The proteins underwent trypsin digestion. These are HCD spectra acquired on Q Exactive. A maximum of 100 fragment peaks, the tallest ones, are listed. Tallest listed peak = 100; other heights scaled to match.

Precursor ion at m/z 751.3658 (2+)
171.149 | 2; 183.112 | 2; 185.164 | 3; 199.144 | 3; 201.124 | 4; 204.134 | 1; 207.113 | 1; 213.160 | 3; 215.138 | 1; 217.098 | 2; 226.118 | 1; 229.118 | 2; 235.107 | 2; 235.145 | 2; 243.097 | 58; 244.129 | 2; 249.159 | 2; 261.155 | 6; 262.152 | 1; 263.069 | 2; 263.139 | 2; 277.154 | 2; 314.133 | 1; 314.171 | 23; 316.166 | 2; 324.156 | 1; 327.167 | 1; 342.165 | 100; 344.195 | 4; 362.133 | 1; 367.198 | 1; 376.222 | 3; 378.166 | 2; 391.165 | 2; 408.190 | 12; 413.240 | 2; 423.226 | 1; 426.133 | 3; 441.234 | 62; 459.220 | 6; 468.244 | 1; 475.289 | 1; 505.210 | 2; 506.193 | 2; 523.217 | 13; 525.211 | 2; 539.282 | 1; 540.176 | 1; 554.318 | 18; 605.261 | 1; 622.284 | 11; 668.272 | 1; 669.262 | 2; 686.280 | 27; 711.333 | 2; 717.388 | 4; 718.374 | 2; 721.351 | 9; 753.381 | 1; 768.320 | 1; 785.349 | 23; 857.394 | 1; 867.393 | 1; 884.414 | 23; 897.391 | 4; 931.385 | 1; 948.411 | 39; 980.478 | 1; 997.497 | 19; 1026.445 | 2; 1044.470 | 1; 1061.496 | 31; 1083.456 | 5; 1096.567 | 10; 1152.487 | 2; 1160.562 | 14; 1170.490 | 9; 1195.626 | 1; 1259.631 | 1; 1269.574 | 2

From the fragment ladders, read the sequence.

Precursor m/z 751.3658, charge 2+, neutral mass 1500.717 Da.

y series, C-terminal residue first, counted from water plus a proton (19.018):
y2 261.155: +242.137 = a gap that may be E + L/I, or K + N (this step gives no order)
y3 408.190: +147.035 = M(+15.99)
y4 523.217: +115.027 = D
y5 686.280: +163.063 = Y
y6 785.349: +99.069 = V
y7 948.411: +163.062 = Y
y8 1061.496: +113.085 = L/I
y9 1160.562: +99.066 = V
y10 1259.631: +99.069 = V
The gap from the last y ion to the whole peptide (MH+) is 242.09, which corresponds to a gap that may be N + Q (this step gives no order)

b-ion series, N-terminus onward, starting at 1.007 (a proton):
b2 243.097: +242.090 = a gap that may be N + Q (this step gives no order)
b3 342.165: +99.068 = V
b4 441.234: +99.069 = V
b5 554.318: +113.084 = L/I
b6 717.388: +163.070 = Y

Result: [gap 242.090]VVLYVYDM[Oxidation][gap 242.137], incomplete where a mass is shown. L stands for leucine or isoleucine, which have the same mass.

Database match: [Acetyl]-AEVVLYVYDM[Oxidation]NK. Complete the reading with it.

242.090: [Acetyl]-AE, 242.090 by calculation
242.137: NK, 242.138 by calculation
The peptide's calculated mass is 1500.717 Da.

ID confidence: high, 99%
Fragment ions: b3 at 342.165; b4 at 441.234; b2 at 243.097; y7 at 948.411; y8 at 1061.496; y5 at 686.280; a3 at 314.171; y6 at 785.349; y7-CH4SO at 884.414; y8-CH4SO at 997.497; b5 at 554.318; y9 at 1160.562; y4 at 523.217; y3 at 408.190; y5-CH4SO at 622.284; y9-CH4SO at 1096.567; y6-CH4SO at 721.351; y4-CH4SO at 459.220; y2 at 261.155; int EV-CO at 201.124; b6 at 717.388; y3-CH4SO at 344.195; int VL at 213.160; int VL-CO at 185.164; int VV at 199.144; int VLY at 376.222; int YDM[Oxidation] at 426.133; int DM[Oxidation] at 263.069; int EV at 229.118; y4-NH3 at 506.193; int VV-CO at 171.149; int LY at 277.154; int YV-CO at 235.145; y2-NH3 at 244.129; a4 at 413.240; int VYD at 378.166; int YV at 263.139; y3-NH3 at 391.165; y4-H2O at 505.210; int LY-CO at 249.159; y10-CH4SO at 1195.626; int VVLY at 475.289; int YDM[Oxidation]N at 540.176; b3-H2O at 324.156; y7-NH3 at 931.385; y10 at 1259.631; y8-NH3 at 1044.470; y5-H2O at 668.272; b4-H2O at 423.226; y6-NH3 at 768.320
Probably co-isolated: FSVSGEGEGDATYGK (2+, m/z 752.33): y2 at 204.134; b2 at 235.107; y3 at 367.198; y4 at 468.244; y5 at 539.282; y7 at 711.333; y9 at 897.391; y11 at 1083.456; y12 at 1170.490